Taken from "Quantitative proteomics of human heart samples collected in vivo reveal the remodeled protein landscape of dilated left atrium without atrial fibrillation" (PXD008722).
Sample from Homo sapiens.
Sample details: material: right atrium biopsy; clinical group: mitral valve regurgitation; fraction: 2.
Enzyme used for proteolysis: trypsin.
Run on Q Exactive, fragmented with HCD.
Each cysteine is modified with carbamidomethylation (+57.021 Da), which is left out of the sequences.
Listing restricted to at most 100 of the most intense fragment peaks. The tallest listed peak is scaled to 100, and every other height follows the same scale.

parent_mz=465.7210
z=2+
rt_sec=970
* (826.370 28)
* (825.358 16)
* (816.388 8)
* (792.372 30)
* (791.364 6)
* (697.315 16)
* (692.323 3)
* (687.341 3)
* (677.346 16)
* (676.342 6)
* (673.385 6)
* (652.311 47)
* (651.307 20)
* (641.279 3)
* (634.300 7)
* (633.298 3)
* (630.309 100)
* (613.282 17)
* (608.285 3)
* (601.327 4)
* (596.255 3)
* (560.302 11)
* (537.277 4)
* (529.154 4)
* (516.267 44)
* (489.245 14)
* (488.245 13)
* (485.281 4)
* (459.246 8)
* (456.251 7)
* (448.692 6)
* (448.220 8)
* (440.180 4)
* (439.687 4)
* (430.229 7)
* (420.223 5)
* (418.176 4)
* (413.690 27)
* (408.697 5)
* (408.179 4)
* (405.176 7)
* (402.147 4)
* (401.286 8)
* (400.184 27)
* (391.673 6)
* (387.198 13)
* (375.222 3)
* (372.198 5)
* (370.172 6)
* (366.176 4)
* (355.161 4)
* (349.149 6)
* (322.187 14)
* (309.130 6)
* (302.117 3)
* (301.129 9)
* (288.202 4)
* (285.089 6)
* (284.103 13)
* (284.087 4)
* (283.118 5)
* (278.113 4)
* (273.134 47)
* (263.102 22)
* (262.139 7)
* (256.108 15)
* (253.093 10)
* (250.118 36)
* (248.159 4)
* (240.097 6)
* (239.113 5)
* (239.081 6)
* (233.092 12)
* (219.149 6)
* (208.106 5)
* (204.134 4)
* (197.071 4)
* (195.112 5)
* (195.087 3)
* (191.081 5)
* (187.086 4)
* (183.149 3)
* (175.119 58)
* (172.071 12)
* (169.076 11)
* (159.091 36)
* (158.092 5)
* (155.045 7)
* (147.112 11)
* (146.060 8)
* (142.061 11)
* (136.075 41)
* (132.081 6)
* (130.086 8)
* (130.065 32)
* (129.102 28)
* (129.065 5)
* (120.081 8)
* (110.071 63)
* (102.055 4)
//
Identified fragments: 110.071 is H immonium; 120.081 is F immonium; 158.092 is y1-NH3; 159.091 is W immonium; 175.119 is y1; 273.134 is a2; 283.118 is b2-H2O; 284.103 is b2-NH3; 301.129 is b2; 309.130 is internal NGH; 322.187 is y2; 400.184 is y6-NH3^2; 408.697 is y6^2; 459.246 is y3; 516.267 is y4; 613.282 is y5-NH3; 630.309 is y5; 816.388 is y6
Putative IDs:
  NWNGHFR: high, 99%
Mods: none
Chemical formula: C42H55N15O10
Share of listed intensity explained: 38%
Cleavages seen: 6 of 6
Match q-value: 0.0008
From protein: Intermembrane lipid transfer protein VPS13C (VPS13C, Q709C8)
Precursor neutral mass: 929.427 Da